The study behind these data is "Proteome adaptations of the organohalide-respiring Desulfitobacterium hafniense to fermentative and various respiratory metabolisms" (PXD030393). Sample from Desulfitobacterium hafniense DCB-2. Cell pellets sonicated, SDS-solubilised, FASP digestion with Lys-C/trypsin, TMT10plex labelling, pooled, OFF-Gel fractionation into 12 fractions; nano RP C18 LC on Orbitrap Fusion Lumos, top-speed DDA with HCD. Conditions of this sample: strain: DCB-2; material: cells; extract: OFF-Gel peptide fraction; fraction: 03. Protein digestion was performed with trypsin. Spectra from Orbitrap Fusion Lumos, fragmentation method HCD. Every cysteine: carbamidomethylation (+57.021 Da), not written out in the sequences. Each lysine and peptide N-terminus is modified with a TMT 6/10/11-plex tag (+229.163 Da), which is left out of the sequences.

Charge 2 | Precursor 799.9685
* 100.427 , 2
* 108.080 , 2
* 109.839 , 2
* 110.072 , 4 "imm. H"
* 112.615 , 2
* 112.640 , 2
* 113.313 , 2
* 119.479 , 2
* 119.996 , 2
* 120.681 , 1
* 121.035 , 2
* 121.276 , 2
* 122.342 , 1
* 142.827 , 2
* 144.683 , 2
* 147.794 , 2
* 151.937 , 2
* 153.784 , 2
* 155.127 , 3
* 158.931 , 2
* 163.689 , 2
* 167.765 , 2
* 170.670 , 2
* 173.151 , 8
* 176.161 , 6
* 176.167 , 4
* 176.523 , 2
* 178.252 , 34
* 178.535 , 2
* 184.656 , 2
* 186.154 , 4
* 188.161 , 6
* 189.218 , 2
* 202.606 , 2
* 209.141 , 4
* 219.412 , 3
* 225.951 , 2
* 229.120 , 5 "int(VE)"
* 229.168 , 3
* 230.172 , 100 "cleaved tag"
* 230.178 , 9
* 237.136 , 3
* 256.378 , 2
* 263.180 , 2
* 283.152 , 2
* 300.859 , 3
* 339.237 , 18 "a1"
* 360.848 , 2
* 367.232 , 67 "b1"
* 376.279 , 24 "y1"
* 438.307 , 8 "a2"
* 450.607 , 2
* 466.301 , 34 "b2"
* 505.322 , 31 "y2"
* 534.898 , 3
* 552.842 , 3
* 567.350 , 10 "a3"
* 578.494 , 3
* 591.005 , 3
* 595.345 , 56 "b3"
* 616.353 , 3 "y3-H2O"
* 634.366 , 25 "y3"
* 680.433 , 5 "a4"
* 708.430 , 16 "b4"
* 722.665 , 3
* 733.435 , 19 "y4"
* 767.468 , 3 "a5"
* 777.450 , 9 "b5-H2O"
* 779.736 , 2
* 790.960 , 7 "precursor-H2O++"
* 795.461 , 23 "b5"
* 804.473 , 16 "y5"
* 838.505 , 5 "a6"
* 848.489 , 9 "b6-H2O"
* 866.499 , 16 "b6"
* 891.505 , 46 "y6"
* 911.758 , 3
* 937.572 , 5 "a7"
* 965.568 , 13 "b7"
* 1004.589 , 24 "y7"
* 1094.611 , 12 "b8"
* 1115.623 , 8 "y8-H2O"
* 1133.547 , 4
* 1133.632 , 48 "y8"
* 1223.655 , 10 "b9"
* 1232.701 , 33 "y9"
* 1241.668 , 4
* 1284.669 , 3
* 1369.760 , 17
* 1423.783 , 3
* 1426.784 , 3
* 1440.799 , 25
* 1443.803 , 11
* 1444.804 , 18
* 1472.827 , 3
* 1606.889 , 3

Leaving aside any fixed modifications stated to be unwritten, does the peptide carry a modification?
None to report.

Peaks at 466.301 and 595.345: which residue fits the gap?
A difference of 129.044 is observed; it matches glutamate (E), residue mass 129.043.

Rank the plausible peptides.
HVEISAVEEK
Probability correct: 0.99

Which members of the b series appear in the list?
b1, b2, b3, b4, b5, b6, b7, b8 and b9.

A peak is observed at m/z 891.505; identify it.
The peak at m/z 891.505 belongs to y6, i.e. the last 6 residues (SAVEEK), charge 1+.

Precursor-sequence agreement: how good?
From the calculated m/z, 799.9613, an error of +9.0 ppm follows.